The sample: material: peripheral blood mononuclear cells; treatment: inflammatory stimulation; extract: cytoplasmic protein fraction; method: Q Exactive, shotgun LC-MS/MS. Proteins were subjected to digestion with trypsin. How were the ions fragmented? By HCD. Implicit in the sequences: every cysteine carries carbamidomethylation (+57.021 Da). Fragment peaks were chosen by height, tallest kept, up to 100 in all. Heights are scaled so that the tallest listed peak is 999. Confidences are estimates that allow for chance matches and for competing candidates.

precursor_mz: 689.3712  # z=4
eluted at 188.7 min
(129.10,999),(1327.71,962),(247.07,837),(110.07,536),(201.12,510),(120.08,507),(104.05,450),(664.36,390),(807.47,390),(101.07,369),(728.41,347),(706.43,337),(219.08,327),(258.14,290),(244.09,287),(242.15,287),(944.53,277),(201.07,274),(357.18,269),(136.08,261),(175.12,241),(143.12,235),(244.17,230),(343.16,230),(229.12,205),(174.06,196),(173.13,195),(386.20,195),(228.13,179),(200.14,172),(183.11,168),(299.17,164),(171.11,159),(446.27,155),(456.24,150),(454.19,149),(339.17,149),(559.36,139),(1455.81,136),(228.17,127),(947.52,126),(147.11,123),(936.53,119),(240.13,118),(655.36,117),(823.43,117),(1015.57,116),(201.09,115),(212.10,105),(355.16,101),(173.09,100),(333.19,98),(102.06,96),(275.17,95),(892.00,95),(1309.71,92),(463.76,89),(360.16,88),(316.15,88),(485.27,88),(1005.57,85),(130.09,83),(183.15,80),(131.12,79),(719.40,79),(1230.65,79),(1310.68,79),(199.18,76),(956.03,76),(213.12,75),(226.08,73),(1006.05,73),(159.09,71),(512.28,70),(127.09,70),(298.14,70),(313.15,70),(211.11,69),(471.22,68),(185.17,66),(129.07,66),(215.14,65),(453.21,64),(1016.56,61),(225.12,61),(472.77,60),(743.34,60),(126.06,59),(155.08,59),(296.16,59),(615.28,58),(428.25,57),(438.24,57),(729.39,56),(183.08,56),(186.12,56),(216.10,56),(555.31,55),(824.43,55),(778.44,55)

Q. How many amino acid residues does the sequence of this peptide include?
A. Residue count: 25.

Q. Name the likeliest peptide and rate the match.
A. MDISGLQVQDIVKPNTAHTFIITGR [99%]

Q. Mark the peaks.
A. imm. Q at 101.07 | imm. M at 104.05 | imm. H at 110.07 | imm. F at 120.08 | int. GL-CO at 143.12 | int. TA-H2O at 155.08 | int. GL at 171.11 | int. TA at 173.09 | int. IS-CO at 173.13 | y1 at 175.12 | int. IS-H2O at 183.11 | int. QV-CO at 200.14 | int. IS at 201.12 | int. PN at 212.10 | int. IT at 215.14 | int. NT at 216.10 | a2 at 219.08 | int. QV at 228.13 | int. VK at 228.17 | int. DI at 229.12 | int. ISG-H2O at 240.13 | int. LQ at 242.15 | int. QD at 244.09 | b2 at 247.07 | int. ISG at 258.14 | int. DIS-H2O at 298.14 | int. GLQ at 299.17 | int. PNT at 313.15 | int. DIS at 316.15 | y3 at 333.19 | int. VQD at 343.16 | int. QDI at 357.18 | b3 at 360.16 | int. SGLQ at 386.20 | y4 at 446.27 | int. VQDI at 456.24 | y8-H2O++ at 463.76 | int. QVQD at 471.22 | y8++ at 472.77 | y5 at 559.36 | y12-H2O++ at 655.36 | y12++ at 664.36 | y6 at 706.43 | y13-H2O++ at 719.40 | y13++ at 728.41 | y7 at 807.47 | y16++ at 892.00 | y8 at 944.53 | y17-NH3++ at 947.52 | y17++ at 956.03 | y18++ at 1005.57 | y9 at 1015.57 | y11 at 1230.65 | y12-H2O at 1309.71 | y12-NH3 at 1310.68 | y12 at 1327.71 | y13 at 1455.81

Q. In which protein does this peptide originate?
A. FYVE, RhoGEF and PH domain-containing protein 3 (FGD3, Q5JSP0), residues 419 to 443.

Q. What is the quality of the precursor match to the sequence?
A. Theoretical m/z = 689.3706, thus error = +0.8 ppm.

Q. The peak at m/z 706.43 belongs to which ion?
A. The ion y6 gives the peak at m/z 706.43; it corresponds to the last 6 residues (FIITGR), charge 1+.